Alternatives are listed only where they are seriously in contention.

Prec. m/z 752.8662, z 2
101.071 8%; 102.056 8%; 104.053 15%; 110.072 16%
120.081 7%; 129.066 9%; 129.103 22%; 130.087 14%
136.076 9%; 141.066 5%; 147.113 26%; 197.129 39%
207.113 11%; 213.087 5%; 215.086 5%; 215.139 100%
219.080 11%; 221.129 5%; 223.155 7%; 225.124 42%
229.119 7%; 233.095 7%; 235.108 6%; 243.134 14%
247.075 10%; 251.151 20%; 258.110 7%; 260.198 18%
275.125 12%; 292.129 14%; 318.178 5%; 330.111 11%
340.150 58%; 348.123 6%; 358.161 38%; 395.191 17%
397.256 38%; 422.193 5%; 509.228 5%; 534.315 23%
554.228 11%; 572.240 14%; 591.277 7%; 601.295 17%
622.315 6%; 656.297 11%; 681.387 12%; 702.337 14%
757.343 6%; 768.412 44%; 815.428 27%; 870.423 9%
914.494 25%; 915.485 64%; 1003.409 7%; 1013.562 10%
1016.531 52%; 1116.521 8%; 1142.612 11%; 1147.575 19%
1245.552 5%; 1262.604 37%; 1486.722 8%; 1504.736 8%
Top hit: ELDMTFSFHHLK
Posterior probability: 0.99
Mods: none
Molecular formula: C69H101N17O19S
Precursor error: -0.1 ppm
Bonds covered: 10 of 11
Protein match: Trehalose-6-phosphate hydrolase (treA, P39795)
Residues: 273-284
Observed mass: 1503.718 Da
Ions assigned: {"y1": 147.113, "y2": 260.198, "y3": 397.256, "y4": 534.315, "y5": 681.387, "y6": 768.412, "y7": 915.485, "y8": 1016.531, "y9": 1147.575, "y10": 1262.604, "b2": 243.134, "b3": 358.161, "y1-H2O": 129.103, "y1-NH3": 130.087, "b2-H2O": 225.124, "b3-H2O": 340.150, "b5-H2O": 572.240, "a1": 102.056, "a2": 215.139, "precursor": 1504.736, "int(FS-CO)": 207.113, "int(MT-H2O)": 215.086, "int(DM-CO)": 219.080, "int(HL-CO)": 223.155, "int(LD)": 229.119, "int(MT)": 233.095, "int(FS)": 235.108, "int(DM)": 247.075, "int(HL)": 251.151, "int(HH)": 275.125, "int(DMT-H2O)": 330.111, "int(DMT)": 348.123, "int(FHH)": 422.193, "int(SFHH)": 509.228, "imm. M": 104.053, "imm. H": 110.072, "imm. F": 120.081}

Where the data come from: Species of origin: Bacillus subtilis subsp. subtilis str. 168. Sample details: strain: 168. Proteins were cut into peptides with trypsin. Measured on Q Exactive.